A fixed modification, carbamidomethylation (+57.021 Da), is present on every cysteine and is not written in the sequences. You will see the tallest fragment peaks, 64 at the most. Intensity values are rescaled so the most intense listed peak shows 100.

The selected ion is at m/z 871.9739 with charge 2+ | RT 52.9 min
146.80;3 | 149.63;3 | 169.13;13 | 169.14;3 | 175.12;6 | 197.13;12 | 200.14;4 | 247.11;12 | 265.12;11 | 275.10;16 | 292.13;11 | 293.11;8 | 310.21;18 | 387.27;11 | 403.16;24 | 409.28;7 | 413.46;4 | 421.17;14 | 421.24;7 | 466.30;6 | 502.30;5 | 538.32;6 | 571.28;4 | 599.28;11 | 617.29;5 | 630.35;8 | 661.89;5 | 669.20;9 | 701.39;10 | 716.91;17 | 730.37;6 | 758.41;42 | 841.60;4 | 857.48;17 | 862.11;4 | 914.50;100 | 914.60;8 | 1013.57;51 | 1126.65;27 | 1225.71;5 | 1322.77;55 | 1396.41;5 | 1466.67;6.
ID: EYQPVLVGVGAGADVLR
Chance of being right: 99%
PTMs: none
Formula: C78H127N21O24
Theoretical neutral mass: 1741.9363 Da
Precursor mass error: -1.7 ppm
Share of listed intensity explained: 85%
Precursor neutral mass: 1741.933 Da
Residues whose order the peaks leave open: E1-Y2, P4-V5, G12-A13, V15-L16
Fragment ions: 175.12 [y1], 387.27 [y3], 502.30 [y4], 630.35 [y6], 701.39 [y7], 758.41 [y8], 857.48 [y9], 914.50 [y10], 1013.57 [y11], 1126.65 [y12], 1322.77 [y14], 661.89 [y14^2], 293.11 [b2], 421.17 [b3], 617.29 [b5], 730.37 [b6], 716.91 [y15-H2O^2], 275.10 [b2-H2O], 403.16 [b3-H2O], 599.28 [b5-H2O], 265.12 [a2], 169.13 [internal PV-CO], 197.13 [internal PV], 292.13 [internal YQ], 310.21 [internal PVL], 409.28 [internal PVLV], 466.30 [internal PVLVG]

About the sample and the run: Taxonomy: Mycolicibacterium smegmatis. Conditions of this sample: material: cells; genotype: ApeB-FLAG; treatment: anhydrotetracycline induction; dose: 10 ng/mL anhydrotetracycline; time: stationary phase (24 h); medium: Middlebrook 7H9 with 0.2% glycerol and 0.05% Tween 80; extract: anti-FLAG immunoprecipitation eluate. Digestion protease: trypsin. The mass spectrometer used was Orbitrap Fusion Lumos, with HCD as the fragmentation method.